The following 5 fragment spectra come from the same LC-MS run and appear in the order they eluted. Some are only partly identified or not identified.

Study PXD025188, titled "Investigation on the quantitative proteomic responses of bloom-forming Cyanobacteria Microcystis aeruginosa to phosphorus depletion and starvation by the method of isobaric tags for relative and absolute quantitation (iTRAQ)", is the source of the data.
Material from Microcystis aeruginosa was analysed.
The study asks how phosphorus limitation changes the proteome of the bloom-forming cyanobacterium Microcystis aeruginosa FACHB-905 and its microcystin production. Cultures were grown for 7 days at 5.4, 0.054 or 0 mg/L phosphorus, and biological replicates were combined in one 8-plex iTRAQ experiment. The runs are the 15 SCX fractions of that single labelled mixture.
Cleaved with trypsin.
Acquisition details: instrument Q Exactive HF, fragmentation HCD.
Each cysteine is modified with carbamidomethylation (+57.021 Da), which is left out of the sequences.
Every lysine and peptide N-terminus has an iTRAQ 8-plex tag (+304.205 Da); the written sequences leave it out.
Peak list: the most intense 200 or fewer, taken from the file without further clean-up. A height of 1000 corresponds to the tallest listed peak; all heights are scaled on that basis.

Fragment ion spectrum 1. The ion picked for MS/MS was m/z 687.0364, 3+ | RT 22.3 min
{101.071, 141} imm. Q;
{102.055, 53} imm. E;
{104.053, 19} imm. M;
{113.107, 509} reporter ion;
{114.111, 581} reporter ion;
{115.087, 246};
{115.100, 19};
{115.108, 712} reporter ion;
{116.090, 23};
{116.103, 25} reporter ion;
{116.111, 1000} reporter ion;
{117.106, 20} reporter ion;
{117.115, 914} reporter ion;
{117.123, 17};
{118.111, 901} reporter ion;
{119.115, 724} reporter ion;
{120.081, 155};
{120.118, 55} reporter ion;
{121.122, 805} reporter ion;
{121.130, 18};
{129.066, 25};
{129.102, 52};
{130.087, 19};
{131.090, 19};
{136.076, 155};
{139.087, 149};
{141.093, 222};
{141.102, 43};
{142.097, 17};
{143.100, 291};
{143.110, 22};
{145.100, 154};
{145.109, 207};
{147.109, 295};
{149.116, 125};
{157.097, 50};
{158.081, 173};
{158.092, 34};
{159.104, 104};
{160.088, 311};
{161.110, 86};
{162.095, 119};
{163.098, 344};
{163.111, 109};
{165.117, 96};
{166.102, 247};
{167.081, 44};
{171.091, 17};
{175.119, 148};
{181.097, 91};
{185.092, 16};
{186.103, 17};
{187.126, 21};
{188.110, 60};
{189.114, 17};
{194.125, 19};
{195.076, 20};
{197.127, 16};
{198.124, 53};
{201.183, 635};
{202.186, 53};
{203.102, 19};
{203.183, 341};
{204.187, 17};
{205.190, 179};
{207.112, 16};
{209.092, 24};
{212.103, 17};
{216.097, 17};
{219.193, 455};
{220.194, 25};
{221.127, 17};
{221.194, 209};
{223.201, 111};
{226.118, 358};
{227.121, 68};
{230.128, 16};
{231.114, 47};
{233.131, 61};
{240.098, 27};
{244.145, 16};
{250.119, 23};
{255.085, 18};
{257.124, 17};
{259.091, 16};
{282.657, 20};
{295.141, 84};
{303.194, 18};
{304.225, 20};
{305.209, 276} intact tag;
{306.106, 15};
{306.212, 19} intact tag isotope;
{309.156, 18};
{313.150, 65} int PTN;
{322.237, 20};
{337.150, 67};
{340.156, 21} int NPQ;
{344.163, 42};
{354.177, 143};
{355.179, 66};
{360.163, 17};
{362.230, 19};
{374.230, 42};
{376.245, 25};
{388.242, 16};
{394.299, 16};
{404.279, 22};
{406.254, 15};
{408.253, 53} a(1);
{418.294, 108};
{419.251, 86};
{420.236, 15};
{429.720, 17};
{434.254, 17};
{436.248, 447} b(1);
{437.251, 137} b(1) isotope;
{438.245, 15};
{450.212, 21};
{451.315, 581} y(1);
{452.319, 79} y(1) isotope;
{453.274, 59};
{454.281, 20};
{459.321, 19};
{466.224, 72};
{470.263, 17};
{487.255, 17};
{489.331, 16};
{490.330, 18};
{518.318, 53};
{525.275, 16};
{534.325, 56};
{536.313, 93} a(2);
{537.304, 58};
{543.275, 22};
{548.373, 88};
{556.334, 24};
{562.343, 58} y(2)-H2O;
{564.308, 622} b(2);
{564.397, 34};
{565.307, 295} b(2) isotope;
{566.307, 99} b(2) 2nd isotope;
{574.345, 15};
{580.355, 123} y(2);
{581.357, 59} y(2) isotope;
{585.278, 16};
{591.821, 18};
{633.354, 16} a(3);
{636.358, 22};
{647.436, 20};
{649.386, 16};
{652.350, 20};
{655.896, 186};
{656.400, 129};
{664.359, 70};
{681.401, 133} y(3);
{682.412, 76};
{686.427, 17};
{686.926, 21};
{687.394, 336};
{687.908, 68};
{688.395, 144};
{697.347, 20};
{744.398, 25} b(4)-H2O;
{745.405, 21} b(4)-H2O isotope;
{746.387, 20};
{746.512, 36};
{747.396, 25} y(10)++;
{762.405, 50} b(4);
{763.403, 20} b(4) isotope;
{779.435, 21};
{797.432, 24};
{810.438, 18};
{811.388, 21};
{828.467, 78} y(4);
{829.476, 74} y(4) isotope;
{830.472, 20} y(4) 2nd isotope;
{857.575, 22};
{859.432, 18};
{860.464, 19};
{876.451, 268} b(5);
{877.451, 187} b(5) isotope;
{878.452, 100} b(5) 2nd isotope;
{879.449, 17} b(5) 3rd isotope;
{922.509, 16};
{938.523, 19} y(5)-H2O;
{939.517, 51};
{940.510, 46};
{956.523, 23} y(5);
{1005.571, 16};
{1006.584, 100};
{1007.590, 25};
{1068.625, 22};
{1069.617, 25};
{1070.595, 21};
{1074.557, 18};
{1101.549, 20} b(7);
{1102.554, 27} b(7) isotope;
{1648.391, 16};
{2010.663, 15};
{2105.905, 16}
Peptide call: MQPTNPQQFTEK as its M+2 isotope
Assignment confidence: 0.99
Bonds covered: 9 of 11; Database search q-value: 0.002; Species: Microcystis aeruginosa; Observed mass: 2058.087 Da (M+2 peak)

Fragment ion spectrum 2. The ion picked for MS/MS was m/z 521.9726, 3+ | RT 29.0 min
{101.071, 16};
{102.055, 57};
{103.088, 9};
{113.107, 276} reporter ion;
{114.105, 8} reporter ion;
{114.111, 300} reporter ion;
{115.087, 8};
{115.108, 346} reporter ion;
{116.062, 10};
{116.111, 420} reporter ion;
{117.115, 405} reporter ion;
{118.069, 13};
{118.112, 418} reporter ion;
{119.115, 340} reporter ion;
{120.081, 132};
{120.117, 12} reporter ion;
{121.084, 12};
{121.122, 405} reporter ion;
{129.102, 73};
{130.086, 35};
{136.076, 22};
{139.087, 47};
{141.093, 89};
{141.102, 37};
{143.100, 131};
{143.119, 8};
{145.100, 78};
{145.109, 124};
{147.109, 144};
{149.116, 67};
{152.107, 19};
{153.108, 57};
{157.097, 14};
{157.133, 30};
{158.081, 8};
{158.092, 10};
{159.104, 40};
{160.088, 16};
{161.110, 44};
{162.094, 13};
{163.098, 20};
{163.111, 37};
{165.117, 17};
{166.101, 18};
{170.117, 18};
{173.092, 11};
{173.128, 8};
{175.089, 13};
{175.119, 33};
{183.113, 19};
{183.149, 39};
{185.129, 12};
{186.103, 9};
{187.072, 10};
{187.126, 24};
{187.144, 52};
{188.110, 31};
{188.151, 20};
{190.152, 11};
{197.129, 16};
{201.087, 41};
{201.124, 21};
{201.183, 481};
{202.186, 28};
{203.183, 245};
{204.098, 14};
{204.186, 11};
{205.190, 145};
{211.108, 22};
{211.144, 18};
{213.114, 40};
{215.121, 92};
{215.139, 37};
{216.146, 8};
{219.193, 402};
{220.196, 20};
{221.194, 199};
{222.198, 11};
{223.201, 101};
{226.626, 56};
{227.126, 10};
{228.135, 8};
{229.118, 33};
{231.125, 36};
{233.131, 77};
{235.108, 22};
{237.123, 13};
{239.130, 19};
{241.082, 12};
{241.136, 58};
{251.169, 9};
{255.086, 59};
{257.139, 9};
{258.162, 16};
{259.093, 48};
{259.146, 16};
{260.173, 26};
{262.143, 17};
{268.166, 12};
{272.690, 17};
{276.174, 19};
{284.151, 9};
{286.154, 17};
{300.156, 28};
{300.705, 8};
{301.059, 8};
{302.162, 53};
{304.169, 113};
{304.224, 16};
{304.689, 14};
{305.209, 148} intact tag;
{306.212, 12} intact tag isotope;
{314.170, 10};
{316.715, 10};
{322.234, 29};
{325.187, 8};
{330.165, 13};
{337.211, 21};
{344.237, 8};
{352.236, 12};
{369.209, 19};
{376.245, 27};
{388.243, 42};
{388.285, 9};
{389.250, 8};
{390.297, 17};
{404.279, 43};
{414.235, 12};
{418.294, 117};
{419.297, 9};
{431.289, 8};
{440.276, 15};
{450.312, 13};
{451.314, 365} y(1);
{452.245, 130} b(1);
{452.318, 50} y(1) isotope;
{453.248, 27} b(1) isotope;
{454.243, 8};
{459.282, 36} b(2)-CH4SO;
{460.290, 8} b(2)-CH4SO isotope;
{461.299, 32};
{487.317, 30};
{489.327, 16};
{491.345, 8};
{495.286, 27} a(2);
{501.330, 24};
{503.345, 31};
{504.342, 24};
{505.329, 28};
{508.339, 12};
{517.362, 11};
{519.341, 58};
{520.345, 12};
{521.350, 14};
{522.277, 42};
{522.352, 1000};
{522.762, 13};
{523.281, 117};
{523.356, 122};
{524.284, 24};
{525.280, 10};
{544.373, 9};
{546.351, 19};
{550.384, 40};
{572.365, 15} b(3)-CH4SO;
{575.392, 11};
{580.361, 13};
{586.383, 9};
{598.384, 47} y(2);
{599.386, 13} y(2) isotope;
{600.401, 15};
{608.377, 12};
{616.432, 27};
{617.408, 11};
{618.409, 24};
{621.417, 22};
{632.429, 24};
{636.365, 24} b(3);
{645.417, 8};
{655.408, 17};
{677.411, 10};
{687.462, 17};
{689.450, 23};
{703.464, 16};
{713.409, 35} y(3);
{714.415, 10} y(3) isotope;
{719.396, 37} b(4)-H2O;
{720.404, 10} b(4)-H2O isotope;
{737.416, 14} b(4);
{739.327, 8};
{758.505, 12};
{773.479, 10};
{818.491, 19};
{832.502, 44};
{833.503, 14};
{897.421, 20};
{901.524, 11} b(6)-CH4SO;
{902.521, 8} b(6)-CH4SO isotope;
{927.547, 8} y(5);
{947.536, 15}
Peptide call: M(+15.99)AITLDFK as its M+1 isotope
Assignment confidence: 0.60
Could also be: another sequence or form, 0.40
Observed mass: 1562.896 Da (M+1 peak)

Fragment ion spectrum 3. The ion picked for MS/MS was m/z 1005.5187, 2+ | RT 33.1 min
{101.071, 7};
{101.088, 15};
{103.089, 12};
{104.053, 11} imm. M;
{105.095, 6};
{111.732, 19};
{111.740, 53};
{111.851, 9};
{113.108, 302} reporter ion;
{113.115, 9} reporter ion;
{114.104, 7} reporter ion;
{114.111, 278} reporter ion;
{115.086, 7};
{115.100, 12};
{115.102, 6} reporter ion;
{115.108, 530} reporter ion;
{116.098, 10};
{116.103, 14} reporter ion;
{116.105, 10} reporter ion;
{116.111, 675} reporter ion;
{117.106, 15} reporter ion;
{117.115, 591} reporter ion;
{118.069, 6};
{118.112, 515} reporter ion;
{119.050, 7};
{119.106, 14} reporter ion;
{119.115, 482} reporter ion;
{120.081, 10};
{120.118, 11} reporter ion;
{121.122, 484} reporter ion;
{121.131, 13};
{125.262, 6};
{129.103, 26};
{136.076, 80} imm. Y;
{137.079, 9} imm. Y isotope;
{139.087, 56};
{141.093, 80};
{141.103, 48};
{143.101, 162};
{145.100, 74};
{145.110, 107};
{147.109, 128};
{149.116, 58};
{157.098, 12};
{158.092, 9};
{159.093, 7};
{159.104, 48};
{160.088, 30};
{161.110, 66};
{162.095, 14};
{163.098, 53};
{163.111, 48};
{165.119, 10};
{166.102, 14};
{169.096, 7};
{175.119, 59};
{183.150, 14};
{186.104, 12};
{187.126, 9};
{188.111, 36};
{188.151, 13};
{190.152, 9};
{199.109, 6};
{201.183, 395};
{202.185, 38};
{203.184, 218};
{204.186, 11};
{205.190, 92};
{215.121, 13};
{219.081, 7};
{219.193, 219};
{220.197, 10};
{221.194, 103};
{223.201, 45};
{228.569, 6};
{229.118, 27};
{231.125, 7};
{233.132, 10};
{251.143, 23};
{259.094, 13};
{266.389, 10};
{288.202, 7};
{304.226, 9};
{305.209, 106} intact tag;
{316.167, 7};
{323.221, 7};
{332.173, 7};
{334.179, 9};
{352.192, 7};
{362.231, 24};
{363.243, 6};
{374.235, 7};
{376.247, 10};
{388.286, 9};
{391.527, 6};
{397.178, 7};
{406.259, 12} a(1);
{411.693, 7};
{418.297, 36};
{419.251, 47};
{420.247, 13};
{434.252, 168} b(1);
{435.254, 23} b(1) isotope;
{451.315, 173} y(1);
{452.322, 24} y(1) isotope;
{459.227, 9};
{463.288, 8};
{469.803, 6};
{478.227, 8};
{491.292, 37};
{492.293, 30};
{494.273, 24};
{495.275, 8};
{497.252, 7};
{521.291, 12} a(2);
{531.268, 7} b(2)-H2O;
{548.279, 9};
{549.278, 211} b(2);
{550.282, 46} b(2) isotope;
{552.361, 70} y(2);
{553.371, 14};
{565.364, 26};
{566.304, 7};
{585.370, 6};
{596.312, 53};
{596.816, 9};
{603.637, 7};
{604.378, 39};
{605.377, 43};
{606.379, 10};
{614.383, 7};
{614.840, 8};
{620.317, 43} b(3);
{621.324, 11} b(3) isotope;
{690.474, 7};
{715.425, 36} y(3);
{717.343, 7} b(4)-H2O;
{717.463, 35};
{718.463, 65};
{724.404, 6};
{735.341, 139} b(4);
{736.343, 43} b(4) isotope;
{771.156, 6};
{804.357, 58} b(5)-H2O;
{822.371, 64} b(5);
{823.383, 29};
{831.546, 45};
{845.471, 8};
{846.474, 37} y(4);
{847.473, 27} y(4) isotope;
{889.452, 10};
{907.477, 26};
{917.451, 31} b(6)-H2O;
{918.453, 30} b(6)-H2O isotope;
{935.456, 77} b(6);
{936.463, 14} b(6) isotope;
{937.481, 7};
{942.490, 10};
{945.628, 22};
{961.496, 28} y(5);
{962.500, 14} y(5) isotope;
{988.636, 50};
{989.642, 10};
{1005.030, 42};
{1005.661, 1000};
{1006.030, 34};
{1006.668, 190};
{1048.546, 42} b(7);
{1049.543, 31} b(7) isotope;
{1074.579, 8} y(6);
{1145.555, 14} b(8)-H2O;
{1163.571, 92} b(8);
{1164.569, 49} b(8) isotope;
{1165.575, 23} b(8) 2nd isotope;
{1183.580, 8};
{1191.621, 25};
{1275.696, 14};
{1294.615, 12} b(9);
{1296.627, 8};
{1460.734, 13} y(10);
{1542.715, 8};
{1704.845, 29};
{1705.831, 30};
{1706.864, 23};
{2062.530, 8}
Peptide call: EDADSLIDMYTK as its M+1 isotope
Assignment confidence: 0.99
Bonds covered: 11 of 11; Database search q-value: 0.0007; Species: Microcystis aeruginosa; Observed mass: 2009.023 Da (M+1 peak)

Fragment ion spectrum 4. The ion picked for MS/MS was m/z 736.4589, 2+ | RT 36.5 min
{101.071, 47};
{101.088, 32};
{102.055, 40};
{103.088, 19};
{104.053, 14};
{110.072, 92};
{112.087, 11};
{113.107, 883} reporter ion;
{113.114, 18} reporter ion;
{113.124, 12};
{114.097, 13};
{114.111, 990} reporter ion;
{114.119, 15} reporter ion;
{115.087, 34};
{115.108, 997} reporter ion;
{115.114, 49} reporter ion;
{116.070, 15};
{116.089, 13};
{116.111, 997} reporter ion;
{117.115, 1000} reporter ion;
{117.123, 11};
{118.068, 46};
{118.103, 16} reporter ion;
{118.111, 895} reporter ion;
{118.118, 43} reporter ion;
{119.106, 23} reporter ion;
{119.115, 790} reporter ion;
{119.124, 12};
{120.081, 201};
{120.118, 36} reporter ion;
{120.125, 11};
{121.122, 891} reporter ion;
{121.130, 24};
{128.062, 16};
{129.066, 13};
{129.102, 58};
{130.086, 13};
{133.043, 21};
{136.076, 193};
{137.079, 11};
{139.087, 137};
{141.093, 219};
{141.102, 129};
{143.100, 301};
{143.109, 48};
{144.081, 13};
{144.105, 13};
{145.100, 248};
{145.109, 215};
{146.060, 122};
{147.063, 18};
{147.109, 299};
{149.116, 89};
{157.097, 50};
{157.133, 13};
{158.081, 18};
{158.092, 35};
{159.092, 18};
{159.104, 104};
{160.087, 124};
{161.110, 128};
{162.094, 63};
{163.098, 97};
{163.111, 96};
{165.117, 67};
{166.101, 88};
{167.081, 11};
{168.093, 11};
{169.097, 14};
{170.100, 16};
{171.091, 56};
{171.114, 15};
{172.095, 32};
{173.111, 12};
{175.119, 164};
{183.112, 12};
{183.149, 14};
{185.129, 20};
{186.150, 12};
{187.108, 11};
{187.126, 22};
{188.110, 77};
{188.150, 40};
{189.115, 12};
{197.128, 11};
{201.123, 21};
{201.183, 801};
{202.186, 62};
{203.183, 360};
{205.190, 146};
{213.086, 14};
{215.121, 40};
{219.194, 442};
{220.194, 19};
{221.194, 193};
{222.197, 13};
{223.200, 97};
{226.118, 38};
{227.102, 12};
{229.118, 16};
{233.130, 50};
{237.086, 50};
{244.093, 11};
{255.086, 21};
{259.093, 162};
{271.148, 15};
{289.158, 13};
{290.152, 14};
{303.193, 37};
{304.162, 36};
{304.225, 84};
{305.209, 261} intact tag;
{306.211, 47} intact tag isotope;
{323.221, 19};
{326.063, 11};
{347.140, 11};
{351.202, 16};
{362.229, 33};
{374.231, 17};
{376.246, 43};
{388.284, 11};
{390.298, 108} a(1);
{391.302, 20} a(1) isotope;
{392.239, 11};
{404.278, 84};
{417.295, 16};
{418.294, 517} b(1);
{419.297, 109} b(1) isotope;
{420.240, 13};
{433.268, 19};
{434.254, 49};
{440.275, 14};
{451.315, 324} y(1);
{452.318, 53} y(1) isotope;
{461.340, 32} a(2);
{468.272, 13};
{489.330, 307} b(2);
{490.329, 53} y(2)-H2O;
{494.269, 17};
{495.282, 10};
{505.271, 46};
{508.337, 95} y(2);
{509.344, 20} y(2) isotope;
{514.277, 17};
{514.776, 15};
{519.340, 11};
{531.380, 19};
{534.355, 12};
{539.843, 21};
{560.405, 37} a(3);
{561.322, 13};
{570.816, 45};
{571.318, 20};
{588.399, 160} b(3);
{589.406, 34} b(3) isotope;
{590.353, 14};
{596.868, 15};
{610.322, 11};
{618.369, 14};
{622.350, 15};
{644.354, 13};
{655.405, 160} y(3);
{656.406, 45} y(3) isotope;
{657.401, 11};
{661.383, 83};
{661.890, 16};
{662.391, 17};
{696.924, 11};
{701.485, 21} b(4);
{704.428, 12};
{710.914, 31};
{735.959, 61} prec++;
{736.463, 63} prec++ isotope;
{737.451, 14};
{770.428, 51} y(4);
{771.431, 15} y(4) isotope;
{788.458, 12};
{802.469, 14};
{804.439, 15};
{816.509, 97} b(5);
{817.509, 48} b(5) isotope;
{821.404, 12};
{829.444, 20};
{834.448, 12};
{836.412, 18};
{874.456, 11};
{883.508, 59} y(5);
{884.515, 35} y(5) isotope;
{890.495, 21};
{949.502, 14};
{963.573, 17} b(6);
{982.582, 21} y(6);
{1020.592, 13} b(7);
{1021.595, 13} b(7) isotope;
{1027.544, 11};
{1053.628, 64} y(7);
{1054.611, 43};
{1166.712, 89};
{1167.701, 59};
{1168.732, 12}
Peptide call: IAVLDFGK as its M+1 isotope
Assignment confidence: 0.99
Bonds covered: 7 of 7; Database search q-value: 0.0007; Species: Microcystis aeruginosa; Observed mass: 1470.903 Da (M+1 peak)

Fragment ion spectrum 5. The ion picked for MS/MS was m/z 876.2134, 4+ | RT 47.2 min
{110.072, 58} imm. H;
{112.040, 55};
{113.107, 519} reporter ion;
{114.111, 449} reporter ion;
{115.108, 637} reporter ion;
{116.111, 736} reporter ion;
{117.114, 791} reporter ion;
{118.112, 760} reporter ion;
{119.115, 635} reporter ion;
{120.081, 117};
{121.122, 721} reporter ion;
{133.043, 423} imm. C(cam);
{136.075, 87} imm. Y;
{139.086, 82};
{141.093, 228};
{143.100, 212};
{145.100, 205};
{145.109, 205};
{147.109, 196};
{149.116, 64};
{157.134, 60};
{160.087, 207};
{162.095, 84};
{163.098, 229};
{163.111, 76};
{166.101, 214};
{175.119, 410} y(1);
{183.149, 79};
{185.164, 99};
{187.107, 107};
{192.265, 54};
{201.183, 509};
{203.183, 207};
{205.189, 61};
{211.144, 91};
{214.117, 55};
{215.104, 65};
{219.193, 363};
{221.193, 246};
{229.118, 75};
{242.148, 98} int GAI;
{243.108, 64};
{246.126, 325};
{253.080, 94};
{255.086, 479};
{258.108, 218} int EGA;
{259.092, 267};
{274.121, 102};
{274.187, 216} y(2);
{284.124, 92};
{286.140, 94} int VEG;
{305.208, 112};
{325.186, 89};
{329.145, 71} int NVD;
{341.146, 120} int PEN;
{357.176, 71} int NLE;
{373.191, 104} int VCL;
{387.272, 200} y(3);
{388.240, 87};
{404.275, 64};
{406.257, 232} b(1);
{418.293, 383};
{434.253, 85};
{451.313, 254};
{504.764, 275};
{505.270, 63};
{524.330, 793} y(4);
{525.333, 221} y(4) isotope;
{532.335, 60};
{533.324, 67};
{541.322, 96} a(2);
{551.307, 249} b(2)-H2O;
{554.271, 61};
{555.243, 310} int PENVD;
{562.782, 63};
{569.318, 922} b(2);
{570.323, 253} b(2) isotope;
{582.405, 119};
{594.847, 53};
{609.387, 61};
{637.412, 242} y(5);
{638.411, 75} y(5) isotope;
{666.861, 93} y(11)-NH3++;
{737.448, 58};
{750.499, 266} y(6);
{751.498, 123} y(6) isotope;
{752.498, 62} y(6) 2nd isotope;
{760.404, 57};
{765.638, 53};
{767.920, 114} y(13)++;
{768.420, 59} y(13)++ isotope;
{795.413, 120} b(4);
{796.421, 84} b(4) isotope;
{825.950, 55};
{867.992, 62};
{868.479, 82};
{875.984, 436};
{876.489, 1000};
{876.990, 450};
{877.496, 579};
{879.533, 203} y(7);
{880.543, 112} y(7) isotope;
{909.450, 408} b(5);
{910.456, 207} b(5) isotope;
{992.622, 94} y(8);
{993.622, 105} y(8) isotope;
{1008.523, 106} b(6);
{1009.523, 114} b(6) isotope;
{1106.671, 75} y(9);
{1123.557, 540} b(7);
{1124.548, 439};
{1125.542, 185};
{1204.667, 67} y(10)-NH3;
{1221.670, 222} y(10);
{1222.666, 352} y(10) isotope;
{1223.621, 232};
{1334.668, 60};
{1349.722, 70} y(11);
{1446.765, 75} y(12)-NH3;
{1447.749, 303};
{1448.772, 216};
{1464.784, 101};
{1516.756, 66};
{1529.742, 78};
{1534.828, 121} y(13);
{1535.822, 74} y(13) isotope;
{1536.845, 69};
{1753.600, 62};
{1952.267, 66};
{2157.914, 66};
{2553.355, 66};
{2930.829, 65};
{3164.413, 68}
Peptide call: TYPENVDVCLVEGAIANQDNLELIHLVR as its M+3 isotope
Assignment confidence: 0.99
Bonds covered: 18 of 27; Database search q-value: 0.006; Species: Microcystis aeruginosa; Observed mass: 3500.824 Da (M+3 peak)